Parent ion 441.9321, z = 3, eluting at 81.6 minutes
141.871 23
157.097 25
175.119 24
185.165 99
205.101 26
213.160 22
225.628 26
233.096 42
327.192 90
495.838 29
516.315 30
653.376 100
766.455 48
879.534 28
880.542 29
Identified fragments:
175.119  y(1) +R
516.315  y(4) +EVL
653.376  y(5) +H
327.192  y(5)++
766.455  y(6) +L
879.534  y(7) +I
213.160  b(2) +IV
185.165  a(2)
205.101  internal TM-CO
233.096  internal TM
880.542  y(7) M+1
Candidate: IVTMILHEVLR
How sure: very strong, 99%
Modifications: none | Theoretical neutral mass: 1322.7744 Da | Precursor error: +0.0 ppm | Intensity explained: 84% | Cleavages seen: 6 of 10 | Protein match: GLYCOALKALOID METABOLISM 6 (GAME6, A0A3Q7H9W3) | Residues: 375-385 | Neutral mass: 1322.774 Da

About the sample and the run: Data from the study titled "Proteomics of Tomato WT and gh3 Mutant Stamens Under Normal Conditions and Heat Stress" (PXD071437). This one is from Solanum lycopersicum. The digest was prepared with trypsin. Note that the instrument was Q Exactive.